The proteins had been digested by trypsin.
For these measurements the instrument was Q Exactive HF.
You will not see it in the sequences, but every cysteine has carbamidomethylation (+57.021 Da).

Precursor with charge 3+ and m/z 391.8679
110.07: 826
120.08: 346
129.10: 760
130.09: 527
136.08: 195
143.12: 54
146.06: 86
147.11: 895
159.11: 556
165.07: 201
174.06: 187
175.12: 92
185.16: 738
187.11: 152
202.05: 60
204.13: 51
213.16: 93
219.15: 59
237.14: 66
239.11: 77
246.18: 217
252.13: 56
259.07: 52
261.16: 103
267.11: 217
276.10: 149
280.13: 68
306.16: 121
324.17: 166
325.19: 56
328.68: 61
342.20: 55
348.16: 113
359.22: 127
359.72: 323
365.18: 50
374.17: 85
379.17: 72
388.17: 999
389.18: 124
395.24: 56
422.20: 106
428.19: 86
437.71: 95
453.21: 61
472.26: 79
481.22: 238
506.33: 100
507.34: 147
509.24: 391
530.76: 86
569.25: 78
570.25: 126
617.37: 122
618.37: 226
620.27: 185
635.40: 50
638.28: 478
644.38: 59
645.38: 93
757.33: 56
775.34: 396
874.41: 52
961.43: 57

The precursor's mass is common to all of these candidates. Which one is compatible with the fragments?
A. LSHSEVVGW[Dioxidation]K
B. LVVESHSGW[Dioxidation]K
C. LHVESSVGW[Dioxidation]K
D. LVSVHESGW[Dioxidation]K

Option D.

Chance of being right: 90%
Peak labels: H immonium 110.07, y1-H2O 129.10, y1-NH3 130.09, y1 147.11, internal-VS-CO 159.11, a2 185.16, internal-VS 187.11, b2 213.16, internal-VH 237.14, internal-HE-CO 239.11, internal-HE 267.11, internal-SVH-H2O 306.16, internal-SVH 324.17, y2-NH3 348.16, y2 365.18, y6-H2O++ 379.17, y6++ 388.17, y3 422.20, y7++ 437.71, internal-SVHE 453.21, y8++ 481.22, y4 509.24, y9++ 530.76, y5-H2O 620.27, y5 638.28, y6-H2O 757.33, y6 775.34, y7 874.41, y8 961.43